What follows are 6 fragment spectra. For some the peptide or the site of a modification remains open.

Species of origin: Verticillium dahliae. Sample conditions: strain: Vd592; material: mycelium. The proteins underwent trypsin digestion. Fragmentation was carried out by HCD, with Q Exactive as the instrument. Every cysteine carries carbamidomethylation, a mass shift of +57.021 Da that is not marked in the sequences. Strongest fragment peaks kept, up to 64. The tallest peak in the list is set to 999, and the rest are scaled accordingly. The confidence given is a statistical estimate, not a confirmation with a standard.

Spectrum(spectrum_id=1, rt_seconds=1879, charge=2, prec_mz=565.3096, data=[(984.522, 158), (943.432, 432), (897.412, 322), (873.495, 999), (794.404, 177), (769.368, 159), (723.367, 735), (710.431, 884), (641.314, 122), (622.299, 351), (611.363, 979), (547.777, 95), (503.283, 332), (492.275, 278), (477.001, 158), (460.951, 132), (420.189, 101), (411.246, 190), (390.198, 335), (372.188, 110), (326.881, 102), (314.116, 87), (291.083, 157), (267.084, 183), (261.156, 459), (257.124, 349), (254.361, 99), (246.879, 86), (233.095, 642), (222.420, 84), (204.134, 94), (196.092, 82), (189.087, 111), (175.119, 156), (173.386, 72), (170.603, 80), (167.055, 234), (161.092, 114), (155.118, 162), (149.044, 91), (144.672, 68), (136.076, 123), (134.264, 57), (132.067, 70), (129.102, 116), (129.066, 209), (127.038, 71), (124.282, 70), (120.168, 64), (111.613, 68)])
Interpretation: GAQYVSLHVR, 99%
Modified residues: none; Bonds covered: 6 of 9; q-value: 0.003; Protein's organism: Verticillium dahliae
Assigned peaks: y_1 at 175.12, y_3 at 411.25, y_5 at 611.36, y_6 at 710.43, y_7 at 873.50, b_2 at 129.07, b_3 at 257.12, b_4 at 420.19, y_8-17 at 984.52, y_8-18^2+ at 492.28, imm(Y) at 136.08

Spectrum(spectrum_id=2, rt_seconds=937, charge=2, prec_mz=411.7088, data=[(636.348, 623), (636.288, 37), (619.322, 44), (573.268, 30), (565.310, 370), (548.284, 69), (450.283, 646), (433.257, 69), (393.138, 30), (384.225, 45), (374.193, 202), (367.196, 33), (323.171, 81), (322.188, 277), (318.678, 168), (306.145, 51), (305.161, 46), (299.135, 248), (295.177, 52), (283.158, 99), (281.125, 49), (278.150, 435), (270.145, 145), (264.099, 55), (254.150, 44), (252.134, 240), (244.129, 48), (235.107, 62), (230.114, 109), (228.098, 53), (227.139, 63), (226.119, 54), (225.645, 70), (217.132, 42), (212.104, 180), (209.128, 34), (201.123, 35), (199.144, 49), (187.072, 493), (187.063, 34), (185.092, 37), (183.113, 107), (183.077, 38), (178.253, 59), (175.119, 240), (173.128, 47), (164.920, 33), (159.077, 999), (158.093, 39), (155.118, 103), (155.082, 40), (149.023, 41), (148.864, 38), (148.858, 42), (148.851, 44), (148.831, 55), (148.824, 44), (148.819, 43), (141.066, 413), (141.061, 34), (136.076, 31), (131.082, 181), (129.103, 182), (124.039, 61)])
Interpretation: GEADKFR, 99%
Modified residues: none; Bonds covered: 5 of 6; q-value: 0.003
Assigned peaks: y_1 at 175.12, y_2 at 322.19, y_3 at 450.28, y_4 at 565.31, y_4^2+ at 283.16, y_5 at 636.35, y_5^2+ at 318.68, b_2 at 187.07, y_1-17 at 158.09, y_2-17 at 305.16, y_3-17 at 433.26, y_4-17 at 548.28, y_5-17 at 619.32, y_6-18^2+ at 374.19, a_2 at 159.08, a_3 at 230.11, internal DK at 244.13

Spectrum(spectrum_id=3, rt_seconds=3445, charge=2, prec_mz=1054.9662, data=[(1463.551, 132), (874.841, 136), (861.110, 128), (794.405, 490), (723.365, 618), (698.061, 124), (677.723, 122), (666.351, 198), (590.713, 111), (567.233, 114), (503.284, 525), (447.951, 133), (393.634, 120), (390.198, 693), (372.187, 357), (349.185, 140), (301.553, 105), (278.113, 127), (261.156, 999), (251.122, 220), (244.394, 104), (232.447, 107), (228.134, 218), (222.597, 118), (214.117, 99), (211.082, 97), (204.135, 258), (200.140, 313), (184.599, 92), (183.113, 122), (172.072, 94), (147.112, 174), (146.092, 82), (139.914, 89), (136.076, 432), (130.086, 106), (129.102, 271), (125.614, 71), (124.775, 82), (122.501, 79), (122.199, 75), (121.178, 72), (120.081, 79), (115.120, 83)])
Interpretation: YPGQITSNM(ox)FCAGYLEGGK, 85%
Modified residues: oxidation on M9; Bonds covered: 8 of 18; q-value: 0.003; Protein's organism: Bos taurus
Assigned peaks: y_1 at 147.11, y_2 at 204.14, y_3 at 261.16, y_4 at 390.20, y_5 at 503.28, y_6 at 666.35, y_7 at 723.37, y_8 at 794.41, y_1-18 at 129.10, y_1-17 at 130.09, y_4-18 at 372.19, imm(F) at 120.08, imm(Y) at 136.08

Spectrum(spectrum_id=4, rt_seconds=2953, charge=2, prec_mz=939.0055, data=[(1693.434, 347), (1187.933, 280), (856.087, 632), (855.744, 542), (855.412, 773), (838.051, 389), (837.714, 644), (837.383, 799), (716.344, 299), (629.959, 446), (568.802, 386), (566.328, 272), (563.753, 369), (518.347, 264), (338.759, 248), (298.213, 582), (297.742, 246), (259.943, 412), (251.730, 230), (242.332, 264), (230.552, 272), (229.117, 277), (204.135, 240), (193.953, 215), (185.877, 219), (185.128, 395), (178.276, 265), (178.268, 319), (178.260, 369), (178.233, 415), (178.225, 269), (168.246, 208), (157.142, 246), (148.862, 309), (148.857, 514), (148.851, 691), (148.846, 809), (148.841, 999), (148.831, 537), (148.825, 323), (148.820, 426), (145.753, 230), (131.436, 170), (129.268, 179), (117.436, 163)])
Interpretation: unassigned

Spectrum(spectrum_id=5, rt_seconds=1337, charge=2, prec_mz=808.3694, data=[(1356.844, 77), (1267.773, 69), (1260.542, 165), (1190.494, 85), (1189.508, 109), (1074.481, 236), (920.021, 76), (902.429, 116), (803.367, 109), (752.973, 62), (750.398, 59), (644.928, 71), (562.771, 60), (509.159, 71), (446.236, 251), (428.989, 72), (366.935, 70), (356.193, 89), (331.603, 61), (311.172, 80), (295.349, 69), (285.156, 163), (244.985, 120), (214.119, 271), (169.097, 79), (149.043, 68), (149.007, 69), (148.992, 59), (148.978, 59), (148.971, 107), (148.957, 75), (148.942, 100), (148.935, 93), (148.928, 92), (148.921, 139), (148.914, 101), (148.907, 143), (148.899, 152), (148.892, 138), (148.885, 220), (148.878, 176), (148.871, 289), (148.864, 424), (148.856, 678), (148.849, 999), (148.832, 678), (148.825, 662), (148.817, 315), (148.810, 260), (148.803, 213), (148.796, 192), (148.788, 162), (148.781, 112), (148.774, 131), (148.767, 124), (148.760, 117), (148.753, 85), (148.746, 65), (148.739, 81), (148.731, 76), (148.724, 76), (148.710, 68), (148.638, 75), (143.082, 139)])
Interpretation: AAAAAAN(deam)GDVNGADAAER, 85%
Modified residues: deamidation on N7; Bonds covered: 9 of 17
Assigned peaks: y_4 at 446.24, y_8 at 803.37, y_9 at 902.43, y_11 at 1074.48, y_12 at 1189.51, y_13 at 1260.54, b_2 at 143.08, b_3 at 214.12, b_4 at 285.16, b_5 at 356.19

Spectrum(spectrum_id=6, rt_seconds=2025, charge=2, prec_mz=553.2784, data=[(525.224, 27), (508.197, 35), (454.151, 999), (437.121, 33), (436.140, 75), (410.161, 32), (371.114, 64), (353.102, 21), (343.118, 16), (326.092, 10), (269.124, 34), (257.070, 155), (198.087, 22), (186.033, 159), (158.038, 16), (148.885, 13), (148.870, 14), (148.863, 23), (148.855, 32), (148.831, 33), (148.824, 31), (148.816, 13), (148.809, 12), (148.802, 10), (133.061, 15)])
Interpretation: TGRTDITDLN, 45%
Assigned peaks: y_1 at 133.06